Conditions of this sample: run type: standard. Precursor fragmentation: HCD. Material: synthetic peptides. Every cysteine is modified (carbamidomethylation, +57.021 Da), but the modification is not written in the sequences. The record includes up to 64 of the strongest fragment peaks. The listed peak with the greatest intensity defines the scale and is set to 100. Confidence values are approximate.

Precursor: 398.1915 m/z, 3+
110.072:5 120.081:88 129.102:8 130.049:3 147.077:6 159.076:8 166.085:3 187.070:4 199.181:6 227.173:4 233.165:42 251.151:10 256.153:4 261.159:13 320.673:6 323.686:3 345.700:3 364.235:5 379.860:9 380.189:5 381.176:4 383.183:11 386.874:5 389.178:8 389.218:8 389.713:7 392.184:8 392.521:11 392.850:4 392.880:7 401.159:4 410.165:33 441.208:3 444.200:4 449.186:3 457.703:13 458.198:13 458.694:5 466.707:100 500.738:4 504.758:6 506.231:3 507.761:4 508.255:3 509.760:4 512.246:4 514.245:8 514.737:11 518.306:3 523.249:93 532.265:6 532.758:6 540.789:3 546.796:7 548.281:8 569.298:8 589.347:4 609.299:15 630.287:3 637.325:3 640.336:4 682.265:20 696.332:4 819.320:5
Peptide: FLLHSKCCQ
Certainty: secure, 99%
Mods: only the fixed ones
Elemental formula: C51H81N15O14S2
Precursor error: -0.2 ppm
Measured neutral mass: 1191.553 Da
Assigned peaks:
110.072 5 H immonium
120.081 88 F immonium
129.102 8 none
130.049 3 y1-NH3
147.077 6 y1
159.076 8 none
166.085 3 none
187.070 4 none
199.181 6 LL-CO internal
227.173 4 LL internal
233.165 42 a2
251.151 10 LH internal
256.153 4 b4++
261.159 13 b2
320.673 6 none
323.686 3 none
345.700 3 none
364.235 5 LLH internal
379.860 9 none
380.189 5 none
381.176 4 none
383.183 11 none
386.874 5 none
389.178 8 none
389.218 8 none
389.713 7 none
392.184 8 precursor-H2O+++
392.521 11 precursor-H2O+++ isotope
392.850 4 none
392.880 7 none
401.159 4 y6-H2O++
410.165 33 y6++
441.208 3 none
444.200 4 none
449.186 3 none
457.703 13 y7-H2O++
458.198 13 y7-NH3++
458.694 5 none
466.707 100 y7++
500.738 4 none
504.758 6 none
506.231 3 none
507.761 4 none
508.255 3 none
509.760 4 none
512.246 4 none
514.245 8 y8-H2O++
514.737 11 none
518.306 3 none
523.249 93 y8++
532.265 6 none
532.758 6 none
540.789 3 none
546.796 7 none
548.281 8 none
569.298 8 none
589.347 4 none
609.299 15 none
630.287 3 none
637.325 3 none
640.336 4 none
682.265 20 y5
696.332 4 none
819.320 5 y6